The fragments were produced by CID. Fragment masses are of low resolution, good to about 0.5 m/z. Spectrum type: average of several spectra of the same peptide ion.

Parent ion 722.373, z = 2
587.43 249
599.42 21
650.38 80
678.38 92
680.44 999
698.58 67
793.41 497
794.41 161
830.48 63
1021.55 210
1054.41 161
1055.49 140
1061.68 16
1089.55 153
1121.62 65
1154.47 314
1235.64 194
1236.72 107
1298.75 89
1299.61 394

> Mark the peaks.
y7 (1021.55), b4 (680.44), b5 (793.41), b7 (1054.41), b5 iso1 (794.41)

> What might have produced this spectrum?
[iTRAQ4plex]-DYQELM[Oxidation]NVK[iTRAQ4plex]
Conf.: 0.95
Runners-up: none in contention

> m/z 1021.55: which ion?
Peak at m/z 1021.55, assigned y7: the last 7 residues (QELMNVK), charge 1+.

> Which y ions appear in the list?
y7.